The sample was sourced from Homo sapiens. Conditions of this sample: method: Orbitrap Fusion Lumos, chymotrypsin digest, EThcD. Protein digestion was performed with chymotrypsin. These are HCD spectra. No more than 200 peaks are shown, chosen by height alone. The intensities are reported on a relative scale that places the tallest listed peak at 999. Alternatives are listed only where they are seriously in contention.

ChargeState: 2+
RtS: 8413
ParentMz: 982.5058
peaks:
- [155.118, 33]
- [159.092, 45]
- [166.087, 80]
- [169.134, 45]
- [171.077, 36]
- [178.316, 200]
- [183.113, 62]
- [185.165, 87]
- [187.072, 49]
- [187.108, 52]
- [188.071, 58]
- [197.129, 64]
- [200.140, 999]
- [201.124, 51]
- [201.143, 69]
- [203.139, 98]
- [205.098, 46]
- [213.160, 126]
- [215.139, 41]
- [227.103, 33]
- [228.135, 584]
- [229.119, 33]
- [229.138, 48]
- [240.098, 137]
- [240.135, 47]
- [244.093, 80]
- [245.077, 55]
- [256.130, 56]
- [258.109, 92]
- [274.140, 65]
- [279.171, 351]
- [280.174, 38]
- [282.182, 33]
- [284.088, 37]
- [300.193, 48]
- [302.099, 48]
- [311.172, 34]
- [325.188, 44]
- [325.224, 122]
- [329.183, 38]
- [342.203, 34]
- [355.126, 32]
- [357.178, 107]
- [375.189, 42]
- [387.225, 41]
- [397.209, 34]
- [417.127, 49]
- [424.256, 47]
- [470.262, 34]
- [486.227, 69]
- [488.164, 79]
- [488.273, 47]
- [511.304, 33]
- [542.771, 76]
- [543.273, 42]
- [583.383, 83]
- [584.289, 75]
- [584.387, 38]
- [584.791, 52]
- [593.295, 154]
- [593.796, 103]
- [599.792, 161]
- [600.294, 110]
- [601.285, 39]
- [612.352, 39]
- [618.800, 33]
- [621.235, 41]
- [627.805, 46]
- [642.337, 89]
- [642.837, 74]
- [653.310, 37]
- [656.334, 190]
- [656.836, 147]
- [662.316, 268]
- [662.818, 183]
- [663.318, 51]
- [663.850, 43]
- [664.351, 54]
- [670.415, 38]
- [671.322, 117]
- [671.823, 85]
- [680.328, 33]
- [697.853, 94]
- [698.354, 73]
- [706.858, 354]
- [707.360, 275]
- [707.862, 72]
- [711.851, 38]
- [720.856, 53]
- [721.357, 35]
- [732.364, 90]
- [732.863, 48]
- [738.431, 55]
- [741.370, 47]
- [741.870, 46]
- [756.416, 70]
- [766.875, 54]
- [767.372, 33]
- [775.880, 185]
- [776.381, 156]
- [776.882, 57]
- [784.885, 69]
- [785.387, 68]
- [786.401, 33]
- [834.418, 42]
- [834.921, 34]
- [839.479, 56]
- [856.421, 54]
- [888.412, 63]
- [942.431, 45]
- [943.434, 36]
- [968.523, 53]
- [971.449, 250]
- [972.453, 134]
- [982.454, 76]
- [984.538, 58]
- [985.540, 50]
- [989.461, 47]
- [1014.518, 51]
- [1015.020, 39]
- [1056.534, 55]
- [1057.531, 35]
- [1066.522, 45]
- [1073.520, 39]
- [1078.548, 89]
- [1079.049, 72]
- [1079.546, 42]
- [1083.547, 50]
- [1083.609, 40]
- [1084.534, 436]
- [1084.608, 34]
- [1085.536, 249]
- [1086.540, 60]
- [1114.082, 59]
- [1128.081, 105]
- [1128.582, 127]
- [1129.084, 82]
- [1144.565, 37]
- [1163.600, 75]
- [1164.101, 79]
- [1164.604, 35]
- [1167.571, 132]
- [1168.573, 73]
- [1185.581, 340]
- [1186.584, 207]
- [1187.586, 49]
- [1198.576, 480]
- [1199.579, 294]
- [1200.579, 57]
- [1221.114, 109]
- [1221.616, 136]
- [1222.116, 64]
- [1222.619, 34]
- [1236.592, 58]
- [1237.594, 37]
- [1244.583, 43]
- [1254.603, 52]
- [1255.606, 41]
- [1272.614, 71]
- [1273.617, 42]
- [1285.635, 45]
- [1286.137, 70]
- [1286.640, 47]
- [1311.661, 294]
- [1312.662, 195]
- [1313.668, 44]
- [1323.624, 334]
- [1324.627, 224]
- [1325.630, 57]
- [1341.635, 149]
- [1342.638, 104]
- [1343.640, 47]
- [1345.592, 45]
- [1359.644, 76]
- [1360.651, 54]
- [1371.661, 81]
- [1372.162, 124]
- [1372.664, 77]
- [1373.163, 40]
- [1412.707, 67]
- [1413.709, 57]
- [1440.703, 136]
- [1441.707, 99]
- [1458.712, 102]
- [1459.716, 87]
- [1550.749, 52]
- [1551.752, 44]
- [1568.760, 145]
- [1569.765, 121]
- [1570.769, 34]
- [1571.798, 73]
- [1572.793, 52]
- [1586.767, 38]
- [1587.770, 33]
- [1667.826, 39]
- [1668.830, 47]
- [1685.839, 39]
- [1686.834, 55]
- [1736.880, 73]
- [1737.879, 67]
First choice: NIPVKWTEDN(deam)ITSSVLF
Posterior probability: 85%
PTMs: deamidation on N10
Monoisotopic mass: 1962.9939 Da
Share of listed intensity explained: 38%
Taxon: Homo sapiens
Peak identities:
ion	m/z
Imm-W	159.092
y1	166.087
a2	200.140
a2 iso1	201.143
b2	228.135
b2 iso1	229.138
internal SSV-18	256.130
internal SSV	274.140
y2	279.171
y2 iso1	280.174
internal SVL-18	282.182
internal SVL	300.193
b3	325.188
internal PVK	325.224
internal TSSV	375.189
internal SSVL	387.225
b4	424.256
internal PVKW	511.304
b10^2+	599.792
b10^2+ iso1	600.294
internal PVKWT	612.352
b11^2+	656.334
b11^2+ iso1	656.836
b12-18^2+	697.853
b12-18^2+ iso1	698.354
b12^2+	706.858
b12^2+ iso1	707.360
b12^2+ iso2	707.862
b6	738.431
b13-18^2+	741.370
b13-18^2+ iso1	741.870
b14-18^2+	784.885
b14-18^2+ iso1	785.387
b15-18^2+	834.418
b15-18^2+ iso1	834.921
b7	839.479
b8	968.523
b9-17	1066.522
b9	1083.547
b10	1198.576
b10 iso1	1199.579
b10 iso2	1200.579
b11	1311.661
b11 iso1	1312.662
b11 iso2	1313.668
b12	1412.707
b12 iso1	1413.709
b14-18	1568.760
b14-18 iso1	1569.765
b14-18 iso2	1570.769
b14	1586.767
b14 iso1	1587.770
b15-18	1667.826
b15-18 iso1	1668.830
b15	1685.839
b15 iso1	1686.834
y15	1736.880
y15 iso1	1737.879